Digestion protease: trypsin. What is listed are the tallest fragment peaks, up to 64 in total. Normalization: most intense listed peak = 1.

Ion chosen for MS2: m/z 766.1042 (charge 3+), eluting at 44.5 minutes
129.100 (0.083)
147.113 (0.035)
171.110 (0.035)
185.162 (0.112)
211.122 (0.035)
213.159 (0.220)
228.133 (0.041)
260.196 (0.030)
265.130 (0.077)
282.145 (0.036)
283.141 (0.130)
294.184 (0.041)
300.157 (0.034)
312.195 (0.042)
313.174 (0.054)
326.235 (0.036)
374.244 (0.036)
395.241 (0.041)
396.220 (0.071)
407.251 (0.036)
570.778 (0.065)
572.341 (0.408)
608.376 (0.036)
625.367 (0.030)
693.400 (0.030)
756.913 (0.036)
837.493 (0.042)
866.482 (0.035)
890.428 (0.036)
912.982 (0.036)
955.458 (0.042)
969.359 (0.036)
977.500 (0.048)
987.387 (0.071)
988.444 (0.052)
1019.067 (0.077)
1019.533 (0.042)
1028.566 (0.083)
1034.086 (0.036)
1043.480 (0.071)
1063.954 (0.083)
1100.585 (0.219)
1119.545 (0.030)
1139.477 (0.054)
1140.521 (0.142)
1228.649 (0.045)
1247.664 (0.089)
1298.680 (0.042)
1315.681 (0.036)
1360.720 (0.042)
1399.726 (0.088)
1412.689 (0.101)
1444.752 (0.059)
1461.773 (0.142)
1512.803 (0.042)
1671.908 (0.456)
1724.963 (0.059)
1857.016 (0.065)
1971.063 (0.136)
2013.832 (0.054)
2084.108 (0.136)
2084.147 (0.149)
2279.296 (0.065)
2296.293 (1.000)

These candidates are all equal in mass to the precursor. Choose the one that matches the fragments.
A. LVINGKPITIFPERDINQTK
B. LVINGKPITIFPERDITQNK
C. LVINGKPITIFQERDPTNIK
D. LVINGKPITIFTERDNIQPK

It's C: LVINGKPITIFQERDPTNIK. Matched b and y ions by option: 9 for A, 9 for B, 14 for C and 9 for D.

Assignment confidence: very strong
Annotation: y1 (147.113), a2 (185.162), b2 (213.159), y2 (260.196), y3 (374.244), y5 (572.341), b6-NH3 (608.376), b18++ (1019.067), y9 (1100.585), y11 (1360.720), y12-NH3 (1444.752), y12 (1461.773), y14 (1671.908), b15 (1724.963), y16 (1857.016), y17 (1971.063), y18 (2084.147), precursor (2296.293)